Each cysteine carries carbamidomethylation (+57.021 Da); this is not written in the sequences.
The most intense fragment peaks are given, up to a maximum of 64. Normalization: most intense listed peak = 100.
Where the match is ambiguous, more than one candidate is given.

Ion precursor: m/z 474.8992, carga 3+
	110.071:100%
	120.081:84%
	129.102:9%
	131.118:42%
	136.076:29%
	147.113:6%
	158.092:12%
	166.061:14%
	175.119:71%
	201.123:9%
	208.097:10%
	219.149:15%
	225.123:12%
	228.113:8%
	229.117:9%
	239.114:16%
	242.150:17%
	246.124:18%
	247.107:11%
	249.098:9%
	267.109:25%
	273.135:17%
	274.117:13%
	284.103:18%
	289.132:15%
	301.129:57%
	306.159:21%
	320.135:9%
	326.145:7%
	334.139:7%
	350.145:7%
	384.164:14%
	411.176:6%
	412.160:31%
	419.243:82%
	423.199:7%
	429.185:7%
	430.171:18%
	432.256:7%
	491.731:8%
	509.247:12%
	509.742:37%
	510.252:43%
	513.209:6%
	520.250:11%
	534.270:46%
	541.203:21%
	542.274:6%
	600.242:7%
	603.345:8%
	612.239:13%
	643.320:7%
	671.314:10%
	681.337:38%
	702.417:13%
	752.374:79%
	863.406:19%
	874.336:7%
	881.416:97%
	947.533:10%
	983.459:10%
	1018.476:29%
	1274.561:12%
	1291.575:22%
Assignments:
  110.071 H immonium
  120.081 F immonium
  136.076 Y immonium
  158.092 y1-NH3
  175.119 y1
  201.123 int. DL-CO
  225.123 b2-NH3
  229.117 int. DL
  239.114 int. HE-CO
  242.150 b2
  249.098 int. HE-H2O
  267.109 int. HE
  273.135 int. YH-CO
  289.132 y2-NH3
  301.129 int. YH
  306.159 y2
  334.139 int. AFD
  412.160 int. YHE-H2O
  419.243 y3
  429.185 int. QYH
  430.171 int. YHE
  509.742 y8(2+)
  534.270 y4
  542.274 b4
  643.320 a5
  671.314 b5
  681.337 y5
  752.374 y6
  863.406 y7-H2O
  881.416 y7
  1018.476 y8
Sequences that fit:
- LQYHEAFDLMR: high
Monoisotopic mass: 1421.6762 Da
Precursor mass error: -0.3 ppm
Explained intensity: 71%
Backbone bonds with an ion: 9 of 10
Measured neutral mass: 1421.676 Da

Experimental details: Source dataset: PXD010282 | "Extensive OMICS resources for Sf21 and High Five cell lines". Organisms in this study: Spodoptera frugiperda and Trichoplusia ni. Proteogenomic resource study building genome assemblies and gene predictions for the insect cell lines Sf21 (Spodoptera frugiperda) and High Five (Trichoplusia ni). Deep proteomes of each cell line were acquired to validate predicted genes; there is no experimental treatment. Sample details: strain: Sf21; material: cells; extract: tryptic peptides, high pH reversed-phase prefractionated; method: MaxQuant Andromeda peak list, HCD FTMS. Proteins were proteolysed with trypsin. Peaks come from MaxQuant's processed lists, in which most multiply charged fragments are given as 1+.